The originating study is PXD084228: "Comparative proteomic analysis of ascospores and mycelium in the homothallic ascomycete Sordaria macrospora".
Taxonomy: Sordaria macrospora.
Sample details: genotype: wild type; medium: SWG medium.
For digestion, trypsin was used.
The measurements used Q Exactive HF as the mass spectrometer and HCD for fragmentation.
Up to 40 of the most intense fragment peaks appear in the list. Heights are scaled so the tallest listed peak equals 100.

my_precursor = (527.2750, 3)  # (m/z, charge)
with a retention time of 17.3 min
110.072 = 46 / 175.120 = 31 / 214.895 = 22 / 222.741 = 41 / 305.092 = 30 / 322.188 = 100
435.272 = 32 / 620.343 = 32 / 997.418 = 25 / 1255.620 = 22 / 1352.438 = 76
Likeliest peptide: ALHHSVSNNGQIFR (good)
Chemical formula: C68H106N24O20
Calculated monoisotopic mass: 1578.8015 Da
Error: +1.0 ppm
Intensity explained: 53%
Cleavages seen: 4 of 13
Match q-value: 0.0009
Protein's organism: Sordaria macrospora
Order not shown by the fragments: A1-H3, H4-N9, G10-Q11, I12-F13
Assignments:
110.072 = 46 imm. H / 175.120 = 31 y1 / 214.895 = 22 unassigned / 222.741 = 41 unassigned / 305.092 = 30 unassigned / 322.188 = 100 b3
435.272 = 32 y3 / 620.343 = 32 y5 / 997.418 = 25 unassigned / 1255.620 = 22 unassigned / 1352.438 = 76 unassigned